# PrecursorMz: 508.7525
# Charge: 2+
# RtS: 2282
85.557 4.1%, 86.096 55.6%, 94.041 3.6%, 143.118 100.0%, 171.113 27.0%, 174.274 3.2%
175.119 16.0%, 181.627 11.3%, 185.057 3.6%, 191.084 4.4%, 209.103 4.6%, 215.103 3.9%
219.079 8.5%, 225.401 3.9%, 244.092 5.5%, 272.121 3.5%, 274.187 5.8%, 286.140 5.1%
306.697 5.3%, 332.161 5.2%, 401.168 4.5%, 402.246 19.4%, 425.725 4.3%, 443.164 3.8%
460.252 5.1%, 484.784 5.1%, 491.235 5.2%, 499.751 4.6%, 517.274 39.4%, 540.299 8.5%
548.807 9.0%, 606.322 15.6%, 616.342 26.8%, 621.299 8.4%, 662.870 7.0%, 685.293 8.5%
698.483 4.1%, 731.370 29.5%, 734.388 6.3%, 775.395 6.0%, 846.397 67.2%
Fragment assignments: y1 175.119; y2 274.187; y3 402.246; y4 517.274; y5 616.342; y6 731.370; y7 846.397; b2 171.113; b3 286.140; b4 401.168; a2 143.118; prec-H2O++ 499.751; int. DV 215.103; int. DQ 244.092; imm. L/I 86.096
Rank 1: GLDDVDQVR
Match confidence: 99%
Molecular formula: C41H69N13O17 | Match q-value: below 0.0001 | Measured neutral mass: 1015.490 Da | Order not shown by the fragments: G1-L2

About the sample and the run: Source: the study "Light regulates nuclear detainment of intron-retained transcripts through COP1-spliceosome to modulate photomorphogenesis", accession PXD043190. Organism of origin: Arabidopsis thaliana. Experimental condition: genotype: DCS1 overexpression (YFP tag); treatment: immunoprecipitation bait DCS1 (YFP tag). Proteins were cut into peptides with trypsin. Fragmentation by HCD; spectra measured on Orbitrap Fusion.